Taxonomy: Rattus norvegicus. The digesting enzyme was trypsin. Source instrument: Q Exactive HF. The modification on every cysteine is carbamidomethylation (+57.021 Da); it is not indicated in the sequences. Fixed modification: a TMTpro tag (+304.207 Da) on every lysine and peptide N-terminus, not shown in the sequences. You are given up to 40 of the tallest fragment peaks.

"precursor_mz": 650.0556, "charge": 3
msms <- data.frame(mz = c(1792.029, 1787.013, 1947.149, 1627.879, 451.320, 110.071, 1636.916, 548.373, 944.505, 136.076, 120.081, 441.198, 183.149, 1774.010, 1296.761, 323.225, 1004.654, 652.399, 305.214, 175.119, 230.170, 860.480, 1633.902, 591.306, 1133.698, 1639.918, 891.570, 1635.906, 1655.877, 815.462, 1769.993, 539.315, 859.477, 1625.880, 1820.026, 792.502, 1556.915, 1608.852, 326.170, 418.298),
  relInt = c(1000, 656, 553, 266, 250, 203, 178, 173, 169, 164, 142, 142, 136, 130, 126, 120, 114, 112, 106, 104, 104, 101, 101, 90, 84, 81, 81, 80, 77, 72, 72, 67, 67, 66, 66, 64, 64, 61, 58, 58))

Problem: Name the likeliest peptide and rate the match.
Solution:
#1 SFLYEIVANKR (firm, 99%)

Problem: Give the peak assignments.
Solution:
120.081  imm. F
136.076  imm. Y
175.119  y1
305.214  cleaved tag
539.315  b2
652.399  b3
792.502  y4
815.462  b4
891.570  y5
944.505  b5
1004.654  y6
1133.698  y7
1296.761  y8
1556.915  y10

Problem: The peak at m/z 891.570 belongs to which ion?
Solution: At m/z 891.570 the ion is y5, which denotes the last 5 residues (VANKR), charge 1+.